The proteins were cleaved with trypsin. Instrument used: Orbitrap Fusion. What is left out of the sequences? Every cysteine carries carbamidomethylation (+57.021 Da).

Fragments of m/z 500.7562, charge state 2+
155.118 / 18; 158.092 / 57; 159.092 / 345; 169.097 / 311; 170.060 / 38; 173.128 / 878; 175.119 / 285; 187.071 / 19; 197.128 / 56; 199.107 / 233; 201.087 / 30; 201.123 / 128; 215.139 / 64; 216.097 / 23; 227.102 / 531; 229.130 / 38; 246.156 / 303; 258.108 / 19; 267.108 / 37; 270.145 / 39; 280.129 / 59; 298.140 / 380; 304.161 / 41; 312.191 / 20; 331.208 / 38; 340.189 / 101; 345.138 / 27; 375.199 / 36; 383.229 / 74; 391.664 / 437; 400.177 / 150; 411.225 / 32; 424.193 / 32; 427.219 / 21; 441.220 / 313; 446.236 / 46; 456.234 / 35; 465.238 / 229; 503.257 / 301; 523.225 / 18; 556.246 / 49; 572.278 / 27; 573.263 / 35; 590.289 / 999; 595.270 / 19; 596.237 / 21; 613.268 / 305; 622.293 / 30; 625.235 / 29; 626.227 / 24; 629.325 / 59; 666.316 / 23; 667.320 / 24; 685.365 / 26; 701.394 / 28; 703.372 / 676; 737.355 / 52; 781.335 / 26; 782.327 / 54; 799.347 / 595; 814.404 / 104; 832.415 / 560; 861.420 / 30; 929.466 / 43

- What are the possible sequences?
  APEISGAEAR, probability 99%

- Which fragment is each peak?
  [(158.09, "y(1)-17"), (169.10, "b(2)"), (175.12, "y(1)"), (199.11, "PE-28 internal"), (201.09, "AE internal"), (216.10, "SGA internal"), (227.10, "PE internal"), (229.13, "y(2)-17"), (246.16, "y(2)"), (258.11, "GAE internal"), (270.15, "a(3)"), (280.13, "b(3)-18"), (298.14, "b(3)"), (340.19, "PEI internal"), (345.14, "SGAE internal"), (375.20, "y(3)"), (383.23, "a(4)"), (411.23, "b(4)"), (427.22, "PEIS internal"), (446.24, "y(4)"), (456.23, "y(9)-18^2"), (465.24, "y(9)^2"), (503.26, "y(5)"), (572.28, "y(6)-18"), (573.26, "y(6)-17"), (590.29, "y(6)"), (685.37, "y(7)-18"), (703.37, "y(7)"), (814.40, "y(8)-18"), (832.42, "y(8)"), (929.47, "y(9)")]
Another precursor seems to contribute: TVWGDHER (2+), giving b(2) 201.12, y(2) 304.16, y(3) 441.22, y(4) 556.25, y(5) 613.27, y(6) 799.35